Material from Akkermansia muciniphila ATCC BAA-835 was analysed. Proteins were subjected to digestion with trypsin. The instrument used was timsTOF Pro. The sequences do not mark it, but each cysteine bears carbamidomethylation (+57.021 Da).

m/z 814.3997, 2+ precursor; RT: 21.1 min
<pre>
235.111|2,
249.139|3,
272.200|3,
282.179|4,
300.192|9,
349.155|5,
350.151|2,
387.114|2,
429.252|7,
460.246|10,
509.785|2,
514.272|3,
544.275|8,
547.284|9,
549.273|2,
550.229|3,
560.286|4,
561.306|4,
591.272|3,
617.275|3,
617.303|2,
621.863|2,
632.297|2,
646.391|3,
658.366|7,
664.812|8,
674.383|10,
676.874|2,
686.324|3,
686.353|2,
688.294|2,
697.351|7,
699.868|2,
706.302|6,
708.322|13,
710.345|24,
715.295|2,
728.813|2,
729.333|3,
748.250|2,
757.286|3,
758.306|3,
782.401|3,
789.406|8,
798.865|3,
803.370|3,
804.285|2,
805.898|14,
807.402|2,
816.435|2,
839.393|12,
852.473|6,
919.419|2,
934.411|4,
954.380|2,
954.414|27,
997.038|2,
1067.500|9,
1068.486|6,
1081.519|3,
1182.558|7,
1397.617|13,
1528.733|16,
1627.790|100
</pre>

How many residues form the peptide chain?
The peptide is 14 residues long.

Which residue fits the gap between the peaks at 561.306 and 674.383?
Peak-to-peak difference 113.077; matches leucine or isoleucine (L/I), residue mass 113.084.

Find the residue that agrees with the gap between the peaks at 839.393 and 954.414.
Delta = 115.021; match: aspartate (D) (residue mass 115.027).

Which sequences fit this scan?
- VISFNLDEYSGLDR | secure

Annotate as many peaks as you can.
460.246 y4 | 547.284 y5 | 710.345 y6 | 839.393 y7 | 954.414 y8 | 1067.500 y9 | 591.272 y10++ | 664.812 y11++ | 708.322 y12++ | 1528.733 y13 | 300.192 b3 | 561.306 b5 | 674.383 b6 | 789.406 b7 | 1081.519 b9 | 1397.617 y12-H2O | 282.179 b3-H2O | 429.252 b4-H2O | 544.275 b5-NH3 | 272.200 a3 | 646.391 a6 | 805.898 precursor-NH3++ | 1627.790 precursor

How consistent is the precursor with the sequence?
Using the theoretical m/z of 814.4018, one obtains an error of -2.5 ppm.

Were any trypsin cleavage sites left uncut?
No site was missed.